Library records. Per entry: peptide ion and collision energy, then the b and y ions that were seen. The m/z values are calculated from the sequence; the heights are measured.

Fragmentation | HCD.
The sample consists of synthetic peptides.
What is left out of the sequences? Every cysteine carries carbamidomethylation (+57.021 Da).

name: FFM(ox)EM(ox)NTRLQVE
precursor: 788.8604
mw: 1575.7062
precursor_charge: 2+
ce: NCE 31
peak_mz: [148.060, 247.129, 295.144, 375.187, 442.180, 488.271, 545.228, 568.274, 571.222, 601.770, 641.792, 644.373, 665.800, 715.326, 718.258, 745.420, 832.300, 859.463, 933.348, 1006.499, 1089.449, 1135.541, 1202.533, 1282.577, 1330.592, 1429.645]
intensity: [619, 999, 899, 160, 709, 110, 519, 190, 300, 490, 310, 549, 739, 190, 70, 519, 80, 869, 40, 529, 320, 949, 400, 440, 240, 50]
ion: ["y1", "y2", "b2", "y3", "b3", "y4", "b8^2", "y9^2", "b4", "b9^2", "y10^2", "y5", "b10^2", "y11^2", "b5", "y6", "b6", "y7", "b7", "y8", "b8", "y9", "b9", "y10", "b10", "y11"]

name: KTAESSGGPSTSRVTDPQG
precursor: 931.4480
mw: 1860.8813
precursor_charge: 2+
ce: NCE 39
peak_mz: [204.098, 230.150, 301.151, 301.187, 416.178, 430.230, 517.262, 604.294, 616.294, 623.805, 661.315, 718.337, 781.376, 859.427, 902.421, 960.474, 1003.469, 1047.506, 1090.501, 1144.559, 1201.581, 1258.602, 1345.634, 1432.666, 1561.745]
intensity: [214, 157, 999, 100, 57, 86, 57, 43, 29, 29, 57, 57, 257, 86, 86, 57, 29, 43, 29, 171, 157, 185, 114, 114, 43]
ion: ["y2", "b2", "y3", "b3", "y4", "b4", "b5", "b6", "y6", "b13^2", "b7", "b8", "b16^2", "y8", "b10", "y9", "b11", "y10", "b12", "y11", "y12", "y13", "y14", "y15", "b16"]

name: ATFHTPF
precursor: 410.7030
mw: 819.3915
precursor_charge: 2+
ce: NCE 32
peak_mz: [166.086, 173.092, 263.139, 364.187, 375.184, 457.219, 501.246, 558.267, 648.314, 749.362]
intensity: [200, 410, 999, 340, 50, 160, 80, 250, 60, 80]
ion: ["y1", "b2", "y2", "y3", "y6^2", "b4", "y4", "b5", "y5", "y6"]

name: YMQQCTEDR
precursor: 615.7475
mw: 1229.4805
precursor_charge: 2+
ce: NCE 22
peak_mz: [175.119, 290.146, 295.111, 340.637, 419.188, 423.170, 468.696, 520.236, 534.216, 551.228, 680.267, 711.259, 808.325, 936.384, 941.349, 1056.376, 1067.424]
intensity: [110, 120, 440, 20, 90, 280, 999, 210, 360, 140, 460, 60, 659, 929, 50, 50, 90]
ion: ["y1", "y2", "b2", "y5^2", "y3", "b3", "y7^2", "y4", "y8^2", "b4", "y5", "b5", "y6", "y7", "b7", "b8", "y8"]

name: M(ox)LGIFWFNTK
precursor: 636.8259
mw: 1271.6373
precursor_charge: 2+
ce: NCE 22
peak_mz: [147.113, 248.160, 261.127, 318.148, 362.203, 431.232, 509.272, 578.301, 695.351, 764.380, 842.420, 911.448, 955.504, 1012.525, 1025.491, 1125.609, 1126.539]
intensity: [30, 40, 500, 200, 100, 360, 180, 130, 300, 80, 879, 40, 200, 999, 10, 70, 30]
ion: ["y1", "y2", "b2", "b3", "y3", "b4", "y4", "b5", "y5", "b6", "y6", "b7", "y7", "y8", "b8", "y9", "b9"]

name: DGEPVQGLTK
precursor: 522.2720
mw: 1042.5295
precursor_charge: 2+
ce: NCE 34
peak_mz: [147.113, 173.056, 248.160, 302.098, 361.245, 371.727, 418.266, 546.325, 645.393, 742.446, 871.488]
intensity: [80, 360, 120, 130, 30, 569, 220, 290, 200, 999, 10]
ion: ["y1", "b2", "y2", "b3", "y3", "y7^2", "y4", "y5", "y6", "y7", "y8"]

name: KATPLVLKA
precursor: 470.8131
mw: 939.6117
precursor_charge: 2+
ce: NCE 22
peak_mz: [200.139, 218.150, 301.187, 331.234, 362.242, 371.247, 426.289, 430.302, 511.324, 610.392, 640.439, 723.476, 741.487, 812.524, 851.571]
intensity: [133, 360, 200, 173, 27, 40, 120, 40, 53, 360, 333, 999, 360, 559, 27]
ion: ["b2", "y2", "b3", "y3", "b7^2", "y7^2", "b8^2", "y4", "b5", "b6", "y6", "b7", "y7", "y8", "b8"]

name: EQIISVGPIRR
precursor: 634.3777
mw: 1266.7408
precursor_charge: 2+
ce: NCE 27
peak_mz: [175.119, 258.108, 349.227, 371.193, 392.743, 449.285, 484.277, 505.827, 541.357, 569.856, 571.309, 598.378, 697.447, 784.479, 897.563, 1010.647, 1093.636]
intensity: [490, 559, 30, 410, 140, 190, 70, 230, 70, 999, 40, 270, 110, 280, 200, 70, 310]
ion: ["y1", "b2", "y6^2", "b3", "y7^2", "y8^2", "b4", "y9^2", "y4", "y10^2", "b5", "y5", "y6", "y7", "y8", "y9", "b10"]

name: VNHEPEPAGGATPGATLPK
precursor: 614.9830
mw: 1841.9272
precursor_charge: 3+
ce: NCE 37
peak_mz: [147.113, 214.119, 244.166, 289.140, 342.208, 351.178, 353.661, 357.250, 392.732, 402.188, 437.706, 458.297, 466.217, 480.220, 494.728, 529.334, 530.246, 569.317, 577.273, 580.770, 586.356, 683.409, 706.315, 784.456, 803.368, 855.493, 874.405, 912.515, 931.427, 969.536, 988.448, 1040.573, 1059.485, 1160.533]
intensity: [120, 20, 619, 50, 490, 330, 50, 110, 50, 220, 50, 90, 70, 729, 170, 50, 60, 20, 120, 10, 270, 999, 400, 160, 20, 40, 60, 40, 40, 210, 140, 60, 90, 20]
ion: ["y1", "b2", "y2", "b5^2", "y7^2", "b3", "b6^2", "y3", "y8^2", "b7^2", "b8^2", "y4", "b9^2", "b4", "b10^2", "y5", "b11^2", "y13^2", "b5", "b12^2", "y6", "y7", "b6", "y8", "b7", "y9", "b8", "y10", "b9", "y11", "b10", "y12", "b11", "b12"]

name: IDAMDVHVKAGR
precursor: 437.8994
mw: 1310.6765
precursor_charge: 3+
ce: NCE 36
peak_mz: [175.119, 229.118, 232.140, 300.155, 303.178, 334.204, 383.738, 431.272, 441.251, 506.771, 530.341, 542.290, 599.803, 667.400, 766.468, 881.495, 1012.536]
intensity: [220, 250, 100, 30, 270, 619, 260, 809, 150, 150, 999, 120, 110, 919, 240, 350, 70]
ion: ["y1", "b2", "y2", "b3", "y3", "y6^2", "y7^2", "y4", "y8^2", "y9^2", "y5", "y10^2", "y11^2", "y6", "y7", "y8", "y9"]

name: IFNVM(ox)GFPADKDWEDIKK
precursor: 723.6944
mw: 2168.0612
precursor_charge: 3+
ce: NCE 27
peak_mz: [147.113, 261.160, 275.208, 375.203, 388.292, 474.271, 503.319, 531.285, 588.798, 621.307, 624.317, 632.361, 672.843, 678.328, 746.378, 774.888, 818.441, 825.396, 848.406, 891.396, 897.940, 933.468, 947.938, 954.962, 1028.496, 1061.563, 1176.589, 1247.627, 1344.679, 1548.769]
intensity: [70, 450, 90, 340, 120, 80, 50, 40, 20, 50, 20, 20, 340, 20, 70, 370, 70, 50, 689, 50, 400, 50, 20, 999, 310, 40, 20, 20, 140, 20]
ion: ["y1", "b2", "y2", "b3", "y3", "b4", "y4", "y8^2", "y9^2", "b5", "y10^2", "y5", "y11^2", "b6", "y12^2", "y13^2", "y6", "b7", "y14^2", "b15^2", "y15^2", "y7", "b16^2", "y16^2", "y17^2", "y8", "y9", "y10", "y11", "y13"]

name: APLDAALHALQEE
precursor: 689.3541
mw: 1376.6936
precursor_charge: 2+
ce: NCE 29
peak_mz: [148.060, 169.097, 277.103, 395.216, 397.208, 405.162, 430.735, 487.277, 539.282, 551.306, 615.828, 653.836, 726.342, 789.425, 839.426, 860.462, 910.463, 973.547, 981.500, 1096.527, 1101.605, 1209.611]
intensity: [609, 929, 440, 589, 659, 300, 450, 230, 300, 759, 759, 529, 370, 450, 470, 649, 460, 999, 340, 929, 879, 849]
ion: ["y1", "b2", "y2", "b8^2", "b4", "y3", "b9^2", "b10^2", "b6", "b11^2", "b12^2", "y12^2", "y6", "b8", "y7", "b9", "y8", "b10", "y9", "y10", "b11", "y11"]

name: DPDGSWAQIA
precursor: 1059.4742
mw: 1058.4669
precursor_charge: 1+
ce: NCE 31
peak_mz: [213.087, 328.114, 385.135, 472.167, 658.247, 729.284, 857.342, 970.427]
intensity: [120, 120, 160, 569, 410, 999, 769, 190]
ion: ["b2", "b3", "b4", "b5", "b6", "b7", "b8", "b9"]